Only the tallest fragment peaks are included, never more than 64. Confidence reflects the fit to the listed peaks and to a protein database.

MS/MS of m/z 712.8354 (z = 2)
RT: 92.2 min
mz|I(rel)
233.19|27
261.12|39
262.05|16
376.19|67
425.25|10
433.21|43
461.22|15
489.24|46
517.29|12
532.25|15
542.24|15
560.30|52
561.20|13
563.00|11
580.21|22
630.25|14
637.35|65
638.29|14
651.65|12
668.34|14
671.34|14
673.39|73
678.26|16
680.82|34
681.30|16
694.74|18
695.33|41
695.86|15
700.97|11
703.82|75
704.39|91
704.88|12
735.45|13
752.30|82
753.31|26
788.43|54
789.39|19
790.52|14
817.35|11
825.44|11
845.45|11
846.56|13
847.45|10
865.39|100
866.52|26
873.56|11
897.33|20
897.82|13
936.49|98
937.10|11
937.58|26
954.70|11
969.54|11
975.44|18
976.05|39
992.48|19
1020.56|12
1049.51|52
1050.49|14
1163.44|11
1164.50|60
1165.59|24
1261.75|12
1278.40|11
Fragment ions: a2 (233.19), b2 (261.12), y3 or b3 (376.19), y4 (433.21), a4 (461.22), b4 (489.24), a5 (532.25), b5-H2O (542.24), b5 (560.30), b5 isotope (561.20), y5 (580.21), y6 (637.35), y6 isotope (638.29), b6 (673.39), prec-H2O++ (703.82), y7 (752.30), y7 isotope (753.31), b7 (788.43), b7 isotope (789.39), b8 (845.45), y8 (865.39), y8 isotope (866.52), y9 (936.49), b9 (992.48), y10 (1049.51), y10 isotope (1050.49), b11 (1163.44), y11 (1164.50), y11 isotope (1165.59)
Match: M[Oxidation]LDLALDGFGNDK
ID confidence: almost certain, 99%
Chemical formula: C61H97N15O22S
Error: -6.4 ppm
Share of listed intensity explained: 65%
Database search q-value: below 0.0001
Taxon: Prymnesium parvum
Observed mass: 1423.656 Da

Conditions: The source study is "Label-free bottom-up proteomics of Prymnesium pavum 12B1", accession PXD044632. This one is from Prymnesium parvum. Conditions of this sample: strain: 12B1; material: lyophilized cell pellet; extract: tryptic peptides (urea/SDS lysate). Proteolysis was carried out with trypsin. The peptide ions were fragmented by CID; the mass spectrometer was Orbitrap Fusion. Fragment m/z values are accurate only to about 0.5.